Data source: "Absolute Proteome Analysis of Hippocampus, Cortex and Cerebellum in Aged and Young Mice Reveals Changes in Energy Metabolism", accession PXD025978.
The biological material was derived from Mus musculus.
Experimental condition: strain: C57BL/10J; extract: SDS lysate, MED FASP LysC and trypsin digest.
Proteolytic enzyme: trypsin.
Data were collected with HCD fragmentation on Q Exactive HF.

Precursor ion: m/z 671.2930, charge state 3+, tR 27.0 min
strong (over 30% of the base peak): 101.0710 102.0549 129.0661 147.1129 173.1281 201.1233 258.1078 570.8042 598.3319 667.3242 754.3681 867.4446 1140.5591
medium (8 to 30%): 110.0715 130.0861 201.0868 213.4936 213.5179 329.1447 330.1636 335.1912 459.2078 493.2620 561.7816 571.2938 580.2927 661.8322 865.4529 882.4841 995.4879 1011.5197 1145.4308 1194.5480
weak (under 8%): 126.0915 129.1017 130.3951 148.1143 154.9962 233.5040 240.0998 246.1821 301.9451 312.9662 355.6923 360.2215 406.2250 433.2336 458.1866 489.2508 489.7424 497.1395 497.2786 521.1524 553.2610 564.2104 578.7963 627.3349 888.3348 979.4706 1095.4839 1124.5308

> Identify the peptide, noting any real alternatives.
GAEAEGGDNSEQLSSSSASTK (0.99)

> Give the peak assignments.
a2+ = 101.0710, imm E = 102.0549, b2+ = 129.0661, y1-H2O+ = 129.1017, y1-NH3+ = 130.0861, y1+ = 147.1129, y1+ 13C = 148.1143, int. AE = 201.0868, b3-H2O+ = 240.0998, b3+ = 258.1078, b4+ = 329.1447, y3+ = 335.1912, y4+ = 406.2250, b5+ = 458.1866, y10-H2O++ = 489.2508, y10-NH3++ = 489.7424, y5+ = 493.2620, y6+ = 580.2927, y7+ = 667.3242, y8+ = 754.3681, y9+ = 867.4446, b10+ = 888.3348, y10+ = 995.4879, y11+ = 1124.5308, b12+ = 1145.4308, y12-NH3+ = 1194.5480
Probable co-eluting peptide: SLEEQGVTHNVK, 2+, precursor 670.84. Ions: b2+ = 201.1233, y2+ = 246.1821, b3+ = 330.1636, y3+ = 360.2215, b4+ = 459.2078, y4+ = 497.2786, y5+ = 598.3319, y9+ = 1011.5197, y10+ = 1140.5591